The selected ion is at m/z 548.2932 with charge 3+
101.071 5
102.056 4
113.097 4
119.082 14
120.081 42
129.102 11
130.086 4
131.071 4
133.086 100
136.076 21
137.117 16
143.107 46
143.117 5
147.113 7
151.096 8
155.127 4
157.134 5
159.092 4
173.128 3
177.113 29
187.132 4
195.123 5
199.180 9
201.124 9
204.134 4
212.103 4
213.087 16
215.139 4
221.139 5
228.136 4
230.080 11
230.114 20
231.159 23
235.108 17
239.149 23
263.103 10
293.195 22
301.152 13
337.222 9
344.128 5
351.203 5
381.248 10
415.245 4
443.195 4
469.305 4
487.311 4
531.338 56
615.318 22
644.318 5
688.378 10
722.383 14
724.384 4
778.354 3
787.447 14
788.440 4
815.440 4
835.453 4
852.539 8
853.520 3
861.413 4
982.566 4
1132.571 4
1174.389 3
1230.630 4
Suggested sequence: TQALPDMVVSHLFGK (99%)
Modifications: none
Precursor mass error: +1.8 ppm
Backbone bonds with an ion: 8 of 14
From protein: Protein NDRG1 (NDRG1, Q92597)
Protein positions: 184-198
Taxon: Homo sapiens
Observed mass: 1641.858 Da
Matched peaks:
- 101.07: immonium Q
- 120.08: immonium F
- 129.10: y1-H2O
- 130.09: y1-NH3
- 147.11: y1
- 204.13: y2
- 212.10: b2-H2O
- 213.09: b2-NH3
- 230.11: b2
- 301.15: b3
- 344.13: PDM internal
- 351.20: y3
- 443.20: PDMV internal
- 615.32: y11²⁺
- 688.38: y6
- 787.45: y7

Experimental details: Sample source (organism): Homo sapiens. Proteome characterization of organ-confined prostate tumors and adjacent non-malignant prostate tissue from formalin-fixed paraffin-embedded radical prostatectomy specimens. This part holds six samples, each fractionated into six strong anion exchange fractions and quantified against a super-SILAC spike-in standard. Recorded for this sample: material: prostate tissue, FFPE radical prostatectomy; extract: whole cell protein extract, FASP digest; method: super-SILAC spike-in, SAX fractionation, Q Exactive. Spectra were acquired by HCD fragmentation.